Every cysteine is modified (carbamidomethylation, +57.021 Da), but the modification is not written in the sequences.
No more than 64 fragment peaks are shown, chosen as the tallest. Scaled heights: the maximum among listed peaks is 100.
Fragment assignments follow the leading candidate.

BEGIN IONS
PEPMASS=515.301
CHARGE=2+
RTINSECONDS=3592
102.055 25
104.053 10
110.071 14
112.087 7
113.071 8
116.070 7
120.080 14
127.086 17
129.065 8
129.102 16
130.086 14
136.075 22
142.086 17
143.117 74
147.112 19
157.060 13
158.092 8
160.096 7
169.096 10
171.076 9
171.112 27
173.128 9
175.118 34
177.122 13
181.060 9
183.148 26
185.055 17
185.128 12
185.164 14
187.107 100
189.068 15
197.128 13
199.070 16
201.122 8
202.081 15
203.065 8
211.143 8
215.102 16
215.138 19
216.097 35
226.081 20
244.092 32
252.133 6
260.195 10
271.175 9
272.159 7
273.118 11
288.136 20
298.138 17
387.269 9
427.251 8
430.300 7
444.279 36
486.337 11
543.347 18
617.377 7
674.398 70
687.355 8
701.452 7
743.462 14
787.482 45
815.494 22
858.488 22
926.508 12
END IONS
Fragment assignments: 147.112 -> y1 | 260.195 -> y2 | 430.300 -> y4 | 701.452 -> y7 | 815.494 -> y8 | 215.102 -> b2 | 129.102 -> y1-18 | 130.086 -> y1-17 | 187.107 -> a2
Peptide call: DVNSAIAVIK
Match probability: 0.99
Modified residues: none
Elemental formula: C45H80N12O15
Calculated mass: 1028.5866 Da
Intensity explained: 18%
Stretches of unproven order: D1-V2, S4-I6, A7-V8
Further peaks fit a co-eluting peptide: NEIGMVVIR (2+), giving 175.118 -> y1 | 244.092 -> b2 | 387.269 -> y3 | 486.337 -> y4 | 617.377 -> y5 | 674.398 -> y6 | 787.482 -> y7

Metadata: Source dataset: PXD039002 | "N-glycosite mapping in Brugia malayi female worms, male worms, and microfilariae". The sample under study is from Brugia malayi. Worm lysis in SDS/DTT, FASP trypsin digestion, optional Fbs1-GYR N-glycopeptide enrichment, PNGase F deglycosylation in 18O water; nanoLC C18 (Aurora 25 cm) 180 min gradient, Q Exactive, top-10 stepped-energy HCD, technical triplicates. Conditions of this sample: material: microfilariae; time: microfilariae; treatment: PNGase F deglycosylation in 18O water; extract: total tryptic peptides (no enrichment). Enzymatic digestion was performed using trypsin. Mass spectrometer: Q Exactive. Fragmentation method: HCD.